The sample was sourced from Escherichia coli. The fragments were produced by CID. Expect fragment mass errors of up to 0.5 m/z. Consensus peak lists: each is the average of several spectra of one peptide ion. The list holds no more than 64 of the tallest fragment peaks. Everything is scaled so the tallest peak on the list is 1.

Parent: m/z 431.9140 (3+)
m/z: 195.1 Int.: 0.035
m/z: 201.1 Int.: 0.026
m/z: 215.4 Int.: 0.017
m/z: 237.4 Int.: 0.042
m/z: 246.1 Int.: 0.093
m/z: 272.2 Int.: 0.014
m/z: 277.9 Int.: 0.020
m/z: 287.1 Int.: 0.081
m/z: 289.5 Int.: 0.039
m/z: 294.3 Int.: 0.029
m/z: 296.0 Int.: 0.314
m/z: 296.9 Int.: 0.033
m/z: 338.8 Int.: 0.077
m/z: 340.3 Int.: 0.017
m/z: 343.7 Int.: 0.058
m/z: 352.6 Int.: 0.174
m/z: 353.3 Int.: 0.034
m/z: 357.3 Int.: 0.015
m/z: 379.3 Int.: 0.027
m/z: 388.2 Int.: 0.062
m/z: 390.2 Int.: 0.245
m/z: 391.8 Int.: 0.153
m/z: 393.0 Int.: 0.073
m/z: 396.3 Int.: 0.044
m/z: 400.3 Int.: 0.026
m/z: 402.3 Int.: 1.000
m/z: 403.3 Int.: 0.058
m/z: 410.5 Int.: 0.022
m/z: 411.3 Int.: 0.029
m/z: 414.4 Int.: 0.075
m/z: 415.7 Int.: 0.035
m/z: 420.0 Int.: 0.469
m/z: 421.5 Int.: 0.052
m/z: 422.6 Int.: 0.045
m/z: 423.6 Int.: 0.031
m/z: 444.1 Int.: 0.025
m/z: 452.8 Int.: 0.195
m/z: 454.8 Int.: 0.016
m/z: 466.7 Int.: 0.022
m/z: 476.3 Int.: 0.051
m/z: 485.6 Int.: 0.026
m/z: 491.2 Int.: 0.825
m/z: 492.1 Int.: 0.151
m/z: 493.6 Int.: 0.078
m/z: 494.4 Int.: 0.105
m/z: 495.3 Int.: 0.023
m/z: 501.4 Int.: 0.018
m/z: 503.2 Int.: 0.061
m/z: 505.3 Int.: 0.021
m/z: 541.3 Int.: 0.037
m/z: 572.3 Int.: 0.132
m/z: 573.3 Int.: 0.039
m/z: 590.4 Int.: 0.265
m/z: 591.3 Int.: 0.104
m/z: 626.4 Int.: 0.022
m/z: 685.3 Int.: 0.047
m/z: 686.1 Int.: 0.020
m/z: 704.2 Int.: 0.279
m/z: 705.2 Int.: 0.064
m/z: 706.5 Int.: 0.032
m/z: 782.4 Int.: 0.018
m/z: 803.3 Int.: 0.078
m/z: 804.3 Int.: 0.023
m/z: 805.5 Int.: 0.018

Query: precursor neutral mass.
The value is 1292.720 Da, the product of (m/z − 1.00728) and 3.

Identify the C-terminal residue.
R, arginine.

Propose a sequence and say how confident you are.
GHVSLPLVTTNR
Certainty: confident
Competing matches: none

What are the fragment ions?
195.1 b2, 246.1 y4++, 287.1 b6-H2O++, 296.0 b6++, 352.6 b7++ or y6++, 390.2 y3, 391.8 y7-H2O++, 402.3 b8++, 452.8 b9++, 491.2 y4, 492.1 y4 iso1, 494.4 b5 or b10-H2O++, 572.3 y5-H2O, 573.3 y5-H2O iso1, 590.4 y5, 704.2 b7, 705.2 b7 iso1